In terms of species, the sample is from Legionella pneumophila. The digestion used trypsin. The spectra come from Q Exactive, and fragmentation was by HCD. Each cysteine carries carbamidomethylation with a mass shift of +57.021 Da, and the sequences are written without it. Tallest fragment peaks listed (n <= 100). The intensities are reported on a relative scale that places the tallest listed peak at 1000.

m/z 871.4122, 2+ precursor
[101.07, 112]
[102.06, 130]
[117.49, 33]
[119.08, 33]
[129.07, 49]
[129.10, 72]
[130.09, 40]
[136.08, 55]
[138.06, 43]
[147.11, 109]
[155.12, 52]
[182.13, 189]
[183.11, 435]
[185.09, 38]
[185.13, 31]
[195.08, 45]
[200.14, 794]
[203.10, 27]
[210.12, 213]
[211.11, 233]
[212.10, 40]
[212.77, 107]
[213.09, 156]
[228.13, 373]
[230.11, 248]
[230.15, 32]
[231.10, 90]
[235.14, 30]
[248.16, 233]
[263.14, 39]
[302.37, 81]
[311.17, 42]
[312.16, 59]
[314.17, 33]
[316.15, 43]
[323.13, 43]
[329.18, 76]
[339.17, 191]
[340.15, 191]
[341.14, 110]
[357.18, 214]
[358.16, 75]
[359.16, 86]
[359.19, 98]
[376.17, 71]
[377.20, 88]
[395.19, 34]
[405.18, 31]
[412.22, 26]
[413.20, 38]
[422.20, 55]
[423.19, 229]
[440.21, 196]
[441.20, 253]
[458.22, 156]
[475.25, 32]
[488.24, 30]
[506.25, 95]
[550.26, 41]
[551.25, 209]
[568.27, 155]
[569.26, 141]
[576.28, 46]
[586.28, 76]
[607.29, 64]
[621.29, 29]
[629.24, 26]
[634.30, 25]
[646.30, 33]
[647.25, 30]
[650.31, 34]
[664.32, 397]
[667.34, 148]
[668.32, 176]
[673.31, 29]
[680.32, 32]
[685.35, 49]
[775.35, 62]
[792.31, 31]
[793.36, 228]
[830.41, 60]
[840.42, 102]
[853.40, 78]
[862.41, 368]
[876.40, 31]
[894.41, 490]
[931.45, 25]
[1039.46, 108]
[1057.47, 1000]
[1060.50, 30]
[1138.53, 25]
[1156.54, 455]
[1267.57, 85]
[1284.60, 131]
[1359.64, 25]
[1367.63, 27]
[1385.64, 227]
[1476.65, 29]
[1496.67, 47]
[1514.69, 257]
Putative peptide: QVETQVYTEGTEETK
Match probability: 0.99
Matched intensity: 78%
Bond coverage: 13 of 14
Measured neutral mass: 1740.810 Da
Order taken from the database: Q1-V2
Peak annotations: 101.07: a1, 102.06: imm E, 129.10: y1-H2O, 130.09: y1-NH3, 136.08: imm Y, 147.11: y1, 200.14: a2, 203.10: int(ET-CO), 210.12: b2-H2O, 211.11: b2-NH3, 212.10: int(TQ-H2O), 213.09: int(ET-H2O), 228.13: b2, 230.11: int(TQ), 230.15: y2-H2O, 231.10: int(ET), 235.14: int(VY-CO), 248.16: y2, 263.14: int(VY), 329.18: a3, 339.17: b3-H2O, 340.15: b3-NH3, 341.14: int(ETQ-H2O), 357.18: b3, 359.16: int(ETQ), 359.19: y3-H2O, 377.20: y3, 440.21: b4-H2O, 441.20: b4-NH3, 458.22: b4, 488.24: y4-H2O, 506.25: y4, 568.27: b5-H2O, 569.26: b5-NH3, 586.28: b5, 607.29: y5, 646.30: y6-H2O, 664.32: y6, 667.34: b6-H2O, 668.32: b6-NH3, 685.35: b6, 775.35: y7-H2O, 793.36: y7, 830.41: b7-H2O, 862.41: p-H2O^2+, 876.40: y8-H2O, 894.41: y8, 931.45: b8-H2O, 1039.46: y9-H2O, 1057.47: y9, 1060.50: b9-H2O, 1138.53: y10-H2O, 1156.54: y10, 1267.57: y11-NH3, 1284.60: y11, 1367.63: y12-H2O, 1385.64: y12, 1476.65: b13-H2O, 1496.67: y13-H2O, 1514.69: y13